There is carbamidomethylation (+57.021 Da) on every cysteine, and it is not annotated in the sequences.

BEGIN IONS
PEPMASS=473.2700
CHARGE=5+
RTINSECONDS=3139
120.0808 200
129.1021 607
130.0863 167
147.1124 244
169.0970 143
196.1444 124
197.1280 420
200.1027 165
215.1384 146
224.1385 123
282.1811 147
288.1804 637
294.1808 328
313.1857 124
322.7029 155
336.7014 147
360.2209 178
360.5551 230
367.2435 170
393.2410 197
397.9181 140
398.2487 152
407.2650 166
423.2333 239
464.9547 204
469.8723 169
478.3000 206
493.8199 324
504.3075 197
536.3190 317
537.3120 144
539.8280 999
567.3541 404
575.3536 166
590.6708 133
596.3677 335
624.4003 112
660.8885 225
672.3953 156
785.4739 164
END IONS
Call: QLAQ(+0.98)IKEMVELPLRHPALFK
Est. probability: 45%
Other candidates: QLAQIKEMVELPLRHPALFK as its M+1 isotope (prob. 45%)
A deamidated peptide is hard to tell from a heavier isotope of the unmodified one.
Organism: Homo sapiens
Measured neutral mass: 2361.314 Da
Fragment assignments (top candidate):
539.83: y(9)++
288.18: y(5)++
129.10: y(1)-H2O+
596.37: y(10)++
294.18: y(2)+
147.11: y(1)+
360.56: y(9)+++ 13C
660.89: y(11)++
478.30: y(4)+
120.08: imm(F)
360.22: y(9)+++
367.24: internal PLR
130.09: y(1)-NH3+
407.27: y(3)+
575.35: y(5)+
672.40: internal PLRHPA
398.25: y(10)+++ 13C
282.18: internal PAL
169.10: internal PA
397.92: y(10)+++
313.19: b(3)+
224.14: b(2)-H2O+

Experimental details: Sample species: Homo sapiens. Proteolytic enzyme: trypsin. MS2 fragmentation method: HCD.